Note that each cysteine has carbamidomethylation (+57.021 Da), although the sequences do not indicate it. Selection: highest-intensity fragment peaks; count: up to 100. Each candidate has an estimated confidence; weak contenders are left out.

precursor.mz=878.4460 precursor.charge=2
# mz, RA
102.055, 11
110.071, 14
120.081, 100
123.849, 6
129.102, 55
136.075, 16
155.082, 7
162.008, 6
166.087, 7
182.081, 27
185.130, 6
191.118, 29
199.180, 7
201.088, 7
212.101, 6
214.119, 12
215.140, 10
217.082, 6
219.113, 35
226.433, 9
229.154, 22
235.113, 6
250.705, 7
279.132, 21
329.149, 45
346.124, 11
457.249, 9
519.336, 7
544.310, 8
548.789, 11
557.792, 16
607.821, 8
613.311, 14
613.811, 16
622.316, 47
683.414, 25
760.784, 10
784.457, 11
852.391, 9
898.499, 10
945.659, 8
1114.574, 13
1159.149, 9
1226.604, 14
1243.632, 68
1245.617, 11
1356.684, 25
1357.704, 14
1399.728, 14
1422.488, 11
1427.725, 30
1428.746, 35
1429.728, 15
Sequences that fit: {"VNSRLITNSEEIAFY": 0.99}
Modified residues: none
Formula: C78H122N20O26
Calculated monoisotopic mass: 1754.8839 Da
Intensity explained: 63%
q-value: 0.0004
Source protein: ATP-binding cassette sub-family D member 3 (ABCD3, P28288)
Location: 268-282
Peak assignments: immonium E 102.055; immonium F 120.081; immonium Y 136.075; y1+ 182.081; internal AF-CO 191.118; b2+ 214.119; internal SE 217.082; internal AF 219.113; y2+ 329.149; internal SEE 346.124; b4+ 457.249; b10-H2O++ 548.789; b10++ 557.792; b11-H2O++ 613.311; b11-NH3++ 613.811; b11++ 622.316; b6+ 683.414; b7+ 784.457; b8+ 898.499; b10+ 1114.574; b11-NH3+ 1226.604; b11+ 1243.632; b12+ 1356.684; b13+ 1427.725

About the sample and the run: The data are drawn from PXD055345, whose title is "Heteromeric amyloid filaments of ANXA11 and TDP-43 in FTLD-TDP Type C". Organism: Homo sapiens. Conditions of this sample: material: prefrontal cortex, sarkosyl-insoluble filament extract; clinical group: FTLD-TDP type C; extract: sarkosyl-insoluble, chymotrypsin digest; fraction: 5. Digestion was done with chymotrypsin. How were the spectra acquired? On Q Exactive Plus, using HCD.